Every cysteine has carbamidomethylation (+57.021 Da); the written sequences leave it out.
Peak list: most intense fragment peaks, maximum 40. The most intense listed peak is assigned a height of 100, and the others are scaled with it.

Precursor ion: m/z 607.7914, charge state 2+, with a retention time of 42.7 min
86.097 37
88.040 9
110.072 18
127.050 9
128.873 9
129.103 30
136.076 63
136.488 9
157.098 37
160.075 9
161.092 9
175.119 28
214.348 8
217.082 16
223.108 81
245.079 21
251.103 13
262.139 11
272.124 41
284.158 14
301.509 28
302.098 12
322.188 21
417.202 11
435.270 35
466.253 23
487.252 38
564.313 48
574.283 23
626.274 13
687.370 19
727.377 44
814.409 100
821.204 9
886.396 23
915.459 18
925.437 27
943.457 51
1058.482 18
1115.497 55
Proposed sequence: VGDESYEIFR
Match confidence: 0.99
PTMs: none; Monoisotopic mass: 1213.5615 Da; Precursor error: +5.5 ppm; Matched intensity: 72%; Measured neutral mass: 1213.568 Da; Order not fixed by the main ion series: none
Peak annotations:
86.097: L/I immonium
88.040: D immonium
129.103: a2
136.076: Y immonium
157.098: b2
175.119: y1
217.082: ES internal
223.108: SY-CO internal
245.079: DE internal
251.103: SY internal
272.124: b3
302.098: GDE internal
322.188: y2
435.270: y3
564.313: y4
727.377: y5
814.409: y6
925.437: y7-H2O
943.457: y7
1058.482: y8
1115.497: y9

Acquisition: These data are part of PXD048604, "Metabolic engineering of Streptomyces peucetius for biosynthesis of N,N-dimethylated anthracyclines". Biological source: Streptomyces peucetius subsp. caesius. The peptides come from proteins digested with trypsin. The fragmentation method was HCD, and the measurements were made on Q Exactive HF.